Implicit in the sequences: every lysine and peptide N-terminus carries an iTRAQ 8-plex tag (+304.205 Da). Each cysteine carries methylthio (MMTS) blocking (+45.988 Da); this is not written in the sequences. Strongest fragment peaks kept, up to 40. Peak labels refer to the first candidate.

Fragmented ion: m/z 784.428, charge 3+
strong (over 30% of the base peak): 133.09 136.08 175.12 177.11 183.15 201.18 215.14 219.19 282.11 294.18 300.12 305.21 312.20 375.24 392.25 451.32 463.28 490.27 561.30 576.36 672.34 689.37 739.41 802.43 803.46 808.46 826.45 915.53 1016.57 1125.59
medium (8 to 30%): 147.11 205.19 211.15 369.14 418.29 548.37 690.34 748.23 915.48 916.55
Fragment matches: y1 at 175.12; y3 at 375.24; y4 at 490.27; y5 at 561.30; y6 at 689.37; y7 at 802.43; y8 at 915.53; y9 at 1016.57; b1 at 392.25; b2 at 463.28; b3 at 576.36; b5 at 826.45; b8 at 1125.59; y6-NH3 at 672.34; b5-H2O at 808.46; a3 at 548.37; int PL-CO at 183.15; int PL at 211.15; int LT at 215.14; int PLT-H2O at 294.18; int PLT at 312.20; imm Y at 136.08
Ranked matches:
1. SALYSPSDPLTLLQADTVR (99%)
Mods: only the fixed ones
Explained intensity: 67%
Backbone bonds with an ion: 13 of 18
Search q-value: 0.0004
Protein: Sulfhydryl oxidase 1 (QSOX1, O00391)
Location: 33-51
Taxon: Homo sapiens
Precursor neutral mass: 2350.262 Da

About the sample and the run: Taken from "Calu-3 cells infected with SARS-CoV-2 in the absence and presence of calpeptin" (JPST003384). The material is from Homo sapiens. Sample conditions: strain: Calu-3; material: cells. Peptides were generated by digestion with trypsin. Recorded on TripleTOF 5600.